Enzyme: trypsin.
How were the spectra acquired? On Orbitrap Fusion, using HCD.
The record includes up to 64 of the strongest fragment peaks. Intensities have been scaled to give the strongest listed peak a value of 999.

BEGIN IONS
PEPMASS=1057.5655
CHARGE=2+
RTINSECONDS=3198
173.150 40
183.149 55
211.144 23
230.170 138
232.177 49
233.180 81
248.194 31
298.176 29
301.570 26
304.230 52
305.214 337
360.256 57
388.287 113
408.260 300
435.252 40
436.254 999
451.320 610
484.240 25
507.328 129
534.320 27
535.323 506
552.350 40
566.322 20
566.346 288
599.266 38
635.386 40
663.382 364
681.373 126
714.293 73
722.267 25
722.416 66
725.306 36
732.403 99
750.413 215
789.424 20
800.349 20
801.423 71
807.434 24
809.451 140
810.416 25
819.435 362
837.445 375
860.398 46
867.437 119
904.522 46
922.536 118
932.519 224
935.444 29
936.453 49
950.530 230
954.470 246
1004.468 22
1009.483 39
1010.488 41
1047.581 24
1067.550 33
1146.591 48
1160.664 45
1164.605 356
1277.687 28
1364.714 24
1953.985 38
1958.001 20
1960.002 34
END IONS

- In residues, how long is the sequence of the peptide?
  Its length is 14 residues.

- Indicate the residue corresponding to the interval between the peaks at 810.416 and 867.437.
  The residue mass of glycine (G) is 57.021, which matches the gap of 57.021.

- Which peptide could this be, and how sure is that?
  1. [TMTpro]-MVQSSLPISGEDDK[TMTpro], 99%

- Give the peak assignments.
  {"int. LP-CO": 183.149, "int. LP": 211.144, "int. SLP": 298.176, "cleaved tag": 305.214, "a1": 408.260, "b1": 436.254, "y1": 451.320, "int. PISGE": 484.240, "a2": 507.328, "b2": 535.323, "y2": 566.346, "int. PISGED": 599.266, "a3": 635.386, "b3": 663.382, "y3": 681.373, "a4": 722.416, "b4-H2O": 732.403, "b4": 750.413, "a5": 809.451, "y4": 810.416, "b5-H2O": 819.435, "b5": 837.445, "y5": 867.437, "a6": 922.536, "b6-H2O": 932.519, "y6-H2O": 936.453, "b6": 950.530, "y6": 954.470, "b7": 1047.581, "y7": 1067.550, "y8-H2O": 1146.591, "b8": 1160.664, "y8": 1164.605, "y9": 1277.687, "y10": 1364.714}

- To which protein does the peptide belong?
  Coiled coil domain containing 88A (Ccdc88a, A0ABK0LW68), residues 1016 to 1029.